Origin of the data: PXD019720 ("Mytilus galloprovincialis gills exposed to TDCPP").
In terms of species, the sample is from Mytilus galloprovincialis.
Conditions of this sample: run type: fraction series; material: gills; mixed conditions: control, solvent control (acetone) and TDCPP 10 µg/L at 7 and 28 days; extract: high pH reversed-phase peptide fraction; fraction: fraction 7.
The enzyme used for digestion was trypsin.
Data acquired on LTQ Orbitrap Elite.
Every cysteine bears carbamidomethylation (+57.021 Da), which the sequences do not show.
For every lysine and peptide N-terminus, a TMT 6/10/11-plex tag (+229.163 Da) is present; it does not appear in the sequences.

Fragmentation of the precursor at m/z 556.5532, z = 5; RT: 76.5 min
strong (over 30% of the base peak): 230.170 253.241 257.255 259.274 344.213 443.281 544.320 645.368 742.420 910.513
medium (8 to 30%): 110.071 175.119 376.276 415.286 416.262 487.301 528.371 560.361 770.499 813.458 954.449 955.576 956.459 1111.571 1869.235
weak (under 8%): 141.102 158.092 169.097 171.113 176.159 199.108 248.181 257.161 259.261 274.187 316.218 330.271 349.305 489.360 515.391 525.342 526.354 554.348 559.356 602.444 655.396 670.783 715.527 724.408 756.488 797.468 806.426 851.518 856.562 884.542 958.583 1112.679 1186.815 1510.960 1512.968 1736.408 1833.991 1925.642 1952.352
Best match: KKIEPVEKPAPTGAAAVR
Conf.: 0.99
Modified residues: only the fixed ones; Elemental formula: C115[13C]16H224N28[15N]4O32; Monoisotopic mass: 2777.7303 Da; Precursor mass error: -0.2 ppm; Bonds covered: 11 of 17; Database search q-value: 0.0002; Protein: DNA-repair protein XRCC1 (MGAL_10B029532, A0A8B6CU36); Location: 147-164; Protein's organism: Mytilus galloprovincialis; Measured neutral mass: 2777.730 Da; Stretches of unproven order: K1-E4, P5-E7
Assigned peaks: y1 = 175.119 | y2 = 274.187 | y4 = 416.262 | y5 = 487.301 | y6 = 544.320 | y7 = 645.368 | y8 = 742.420 | y9 = 813.458 | y10 = 910.513 | b4 = 1186.815 | b7++ = 756.488 | b8 = 1869.235 | y1-NH3 = 158.092 | y2-NH3 = 257.161 | y8-H2O = 724.408 | int. KPA = 526.354 | int. EKPA = 655.396 | int. PVEKPA = 851.518 | intact tag = 230.170